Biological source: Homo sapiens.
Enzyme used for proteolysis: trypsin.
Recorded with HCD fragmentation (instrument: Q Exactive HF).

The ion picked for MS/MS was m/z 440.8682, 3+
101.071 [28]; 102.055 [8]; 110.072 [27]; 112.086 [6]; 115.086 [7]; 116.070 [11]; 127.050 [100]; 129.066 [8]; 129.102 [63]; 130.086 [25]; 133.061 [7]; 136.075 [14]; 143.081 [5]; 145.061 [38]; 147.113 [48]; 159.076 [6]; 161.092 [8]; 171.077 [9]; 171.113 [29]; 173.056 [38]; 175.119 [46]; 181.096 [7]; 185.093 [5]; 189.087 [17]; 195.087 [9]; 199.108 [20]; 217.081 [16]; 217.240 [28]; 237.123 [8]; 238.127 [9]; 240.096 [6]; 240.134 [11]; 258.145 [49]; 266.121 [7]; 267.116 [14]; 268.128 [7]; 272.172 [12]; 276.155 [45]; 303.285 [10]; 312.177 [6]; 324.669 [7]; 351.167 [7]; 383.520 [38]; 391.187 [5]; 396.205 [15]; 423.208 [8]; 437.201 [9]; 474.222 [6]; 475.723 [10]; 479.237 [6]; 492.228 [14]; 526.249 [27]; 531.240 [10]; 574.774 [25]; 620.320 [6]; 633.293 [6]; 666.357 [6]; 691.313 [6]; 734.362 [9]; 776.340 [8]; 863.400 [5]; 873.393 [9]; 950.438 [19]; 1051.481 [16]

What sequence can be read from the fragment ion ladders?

The precursor ion at m/z 440.8682 carries charge 3+, so its neutral mass is 1319.583 Da.

Take water plus a proton (19.018) as the start and read the y series from the C-terminus:
y1 147.113: +128.095 = K
y2 276.155: +129.042 = E
y3 391.187: +115.032 = D
y4 492.228: +101.041 = T
y5 620.320: +128.092 = K
y6 734.362: +114.042 = N
y7 863.400: +129.038 = E
y8 950.438: +87.038 = S
y9 1051.481: +101.043 = T
Delta mass, final y ion to intact peptide (MH+): 269.11 = an unread stretch

These steps get as far as [gap 269.11]TSENKTDEK, leaving the gaps open.

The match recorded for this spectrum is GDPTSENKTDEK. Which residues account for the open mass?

269.11 Da is GDP, whose residues add up to 269.101.
Total: 1319.584 Da calculated, 1319.583 Da from the precursor.

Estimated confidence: 0.99
Marked peaks:
ion	m/z
y1	147.11
y2	276.16
y3	391.19
y4	492.23
y5	620.32
y6	734.36
y7	863.40
y8	950.44
y8++	475.72
y9	1051.48
y9++	526.25
y9+++	351.17
y10++	574.77
y10+++	383.52
b2	173.06
y1-H2O	129.10
y1-NH3	130.09
y2-H2O	258.15
y4-H2O	474.22
y7-H2O++	423.21
a2	145.06
imm E	102.06